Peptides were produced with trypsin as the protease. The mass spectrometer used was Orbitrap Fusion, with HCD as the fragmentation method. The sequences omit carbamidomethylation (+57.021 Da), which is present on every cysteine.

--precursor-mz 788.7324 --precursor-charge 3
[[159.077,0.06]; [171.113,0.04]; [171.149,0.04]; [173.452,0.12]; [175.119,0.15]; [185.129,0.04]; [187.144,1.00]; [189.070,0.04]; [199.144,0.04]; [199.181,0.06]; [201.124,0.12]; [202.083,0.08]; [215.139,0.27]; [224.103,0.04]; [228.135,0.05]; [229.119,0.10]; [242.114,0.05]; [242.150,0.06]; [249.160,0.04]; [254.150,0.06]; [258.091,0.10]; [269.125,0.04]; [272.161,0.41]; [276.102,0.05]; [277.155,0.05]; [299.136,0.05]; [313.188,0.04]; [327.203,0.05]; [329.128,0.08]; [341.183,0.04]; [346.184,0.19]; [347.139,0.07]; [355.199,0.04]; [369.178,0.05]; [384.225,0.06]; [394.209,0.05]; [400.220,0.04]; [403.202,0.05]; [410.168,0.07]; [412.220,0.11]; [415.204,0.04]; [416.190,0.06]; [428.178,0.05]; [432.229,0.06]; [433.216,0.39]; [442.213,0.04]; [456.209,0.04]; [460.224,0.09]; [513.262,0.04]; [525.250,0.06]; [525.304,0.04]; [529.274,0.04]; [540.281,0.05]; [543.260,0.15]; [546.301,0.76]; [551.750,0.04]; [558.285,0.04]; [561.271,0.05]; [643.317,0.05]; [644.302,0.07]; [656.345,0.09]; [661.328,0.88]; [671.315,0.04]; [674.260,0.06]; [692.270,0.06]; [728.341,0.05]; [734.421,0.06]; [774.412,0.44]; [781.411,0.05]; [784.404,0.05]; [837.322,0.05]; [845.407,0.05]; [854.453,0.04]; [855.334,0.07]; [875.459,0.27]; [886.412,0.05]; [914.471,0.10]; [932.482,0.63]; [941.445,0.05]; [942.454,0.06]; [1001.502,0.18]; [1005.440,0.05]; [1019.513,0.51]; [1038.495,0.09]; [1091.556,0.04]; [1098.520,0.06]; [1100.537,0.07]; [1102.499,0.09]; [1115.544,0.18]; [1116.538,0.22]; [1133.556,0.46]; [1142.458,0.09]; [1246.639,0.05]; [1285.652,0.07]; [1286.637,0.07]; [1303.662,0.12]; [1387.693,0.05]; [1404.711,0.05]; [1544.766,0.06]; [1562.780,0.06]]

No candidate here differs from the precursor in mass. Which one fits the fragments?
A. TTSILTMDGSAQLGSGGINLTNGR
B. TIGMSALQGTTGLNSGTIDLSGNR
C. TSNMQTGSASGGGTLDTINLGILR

Answer: B (TIGMSALQGTTGLNSGTIDLSGNR).

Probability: 99%
Peak assignments: 187.144 a2 | 661.328 y6 | 546.301 y5 | 932.482 y9 | 1019.513 y10 | 1133.556 y11 | 774.412 y7 | 272.161 b3 | 433.216 y4 | 215.139 b2 | 875.459 y8 | 1116.538 y11-NH3 | 346.184 y3 | 1115.544 y11-H2O | 1001.502 y10-H2O | 543.260 b6-H2O | 175.119 y1 | 1303.662 y13 | 201.124 internal-LS | 258.091 internal-GMS-H2O | 914.471 y9-H2O | 229.119 internal-ID | 656.345 b7-H2O | 202.083 internal-NS | 1285.652 y13-H2O | 347.139 internal-GMSA | 1100.537 b12-H2O | 644.302 y6-NH3 | 1286.637 y13-NH3 | 416.190 y4-NH3 | 159.077 internal-SA | 254.150 b3-H2O | 1544.766 y16-H2O | 1562.780 y16 | 242.150 internal-LQ | 561.271 b6 | 1404.711 y14 | 403.202 b4 | 643.317 y6-H2O | 276.102 internal-GMS | 228.135 internal-LN | 1387.693 y14-NH3 | 784.404 b8-H2O | 1246.639 y12 | 185.129 internal-AL | 313.188 internal-ALQ | 189.070 internal-GM | 400.220 internal-SALQ | 171.113 internal-IG | 415.204 y4-H2O | 529.274 y5-NH3